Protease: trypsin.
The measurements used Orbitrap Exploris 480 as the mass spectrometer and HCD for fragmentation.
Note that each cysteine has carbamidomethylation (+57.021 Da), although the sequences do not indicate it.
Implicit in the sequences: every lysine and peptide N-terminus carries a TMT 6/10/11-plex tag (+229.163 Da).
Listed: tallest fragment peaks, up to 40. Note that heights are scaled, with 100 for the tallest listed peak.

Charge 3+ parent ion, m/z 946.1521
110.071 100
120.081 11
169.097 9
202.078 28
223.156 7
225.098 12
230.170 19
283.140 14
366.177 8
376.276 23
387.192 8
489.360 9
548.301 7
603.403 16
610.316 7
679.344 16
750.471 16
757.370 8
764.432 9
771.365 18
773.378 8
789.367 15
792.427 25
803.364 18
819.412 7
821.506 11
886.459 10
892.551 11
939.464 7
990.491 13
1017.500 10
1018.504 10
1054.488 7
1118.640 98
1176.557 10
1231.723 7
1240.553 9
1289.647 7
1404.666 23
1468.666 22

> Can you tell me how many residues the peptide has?
Residue count: 21.

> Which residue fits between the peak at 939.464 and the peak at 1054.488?
Observed difference: 115.024. Matching residue: aspartate (D). Residue mass: 115.027.

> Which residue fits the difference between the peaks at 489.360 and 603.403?
Between the peaks lies a gap of 114.043, matching asparagine (N), for which the residue mass is 114.043.

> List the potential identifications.
GFNMIM[Oxidation]DGELDHLPEAAFNLK
Estimated confidence: 0.99

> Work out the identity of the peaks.
110.07 → imm H
120.08 → imm F
230.17 → intact tag
366.18 → int. LDH
376.28 → y1
489.36 → y2
548.30 → b3
603.40 → y3
679.34 → b4
750.47 → y4
764.43 → a5
792.43 → b5
803.36 → b12++
821.51 → y5
892.55 → y6
939.46 → b6
990.49 → b7-CH4SO
1054.49 → b7
1118.64 → y8
1176.56 → b9-CH4SO
1231.72 → y9
1240.55 → b9
1289.65 → b10-CH4SO
1404.67 → b11-CH4SO
1468.67 → b11

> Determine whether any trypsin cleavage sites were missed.
Zero missed sites.

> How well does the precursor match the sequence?
theoretical_mz=946.1520; error=+0.1 ppm.

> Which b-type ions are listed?
b3, b4, b5, b6, b7, b9, b11 and b12.